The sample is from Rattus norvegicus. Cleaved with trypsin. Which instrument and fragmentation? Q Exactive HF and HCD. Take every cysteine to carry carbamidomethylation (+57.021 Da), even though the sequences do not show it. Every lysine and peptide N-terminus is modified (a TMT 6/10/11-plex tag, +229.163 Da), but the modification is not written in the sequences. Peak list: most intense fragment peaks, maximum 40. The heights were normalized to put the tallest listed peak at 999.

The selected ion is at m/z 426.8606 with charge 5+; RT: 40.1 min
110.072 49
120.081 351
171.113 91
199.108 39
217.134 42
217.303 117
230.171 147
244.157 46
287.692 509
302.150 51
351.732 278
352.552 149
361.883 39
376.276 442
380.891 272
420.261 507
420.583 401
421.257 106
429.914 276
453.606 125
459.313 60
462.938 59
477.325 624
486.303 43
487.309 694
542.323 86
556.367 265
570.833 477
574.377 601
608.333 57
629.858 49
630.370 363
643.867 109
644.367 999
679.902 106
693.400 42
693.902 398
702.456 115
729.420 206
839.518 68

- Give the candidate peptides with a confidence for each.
  KDHPFGFVAVPTK
Reliability: 99%

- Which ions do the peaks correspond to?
  H immonium = 110.07 | F immonium = 120.08 | int. VA = 171.11 | int. PT = 199.11 | intact tag = 230.17 | y3++ = 287.69 | int. PFG = 302.15 | b2++ = 351.73 | b5+++ = 361.88 | y1 = 376.28 | b6+++ = 380.89 | b3++ = 420.26 | b7+++ = 429.91 | y2-H2O = 459.31 | b8+++ = 462.94 | y2 = 477.33 | b5++ = 542.32 | y3-H2O = 556.37 | b6++ = 570.83 | y3 = 574.38 | b7++ = 644.37 | b8++ = 693.90 | b2 = 702.46 | b9++ = 729.42 | b3 = 839.52

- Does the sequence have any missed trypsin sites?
  No cut occurred after K1, so the count is 1.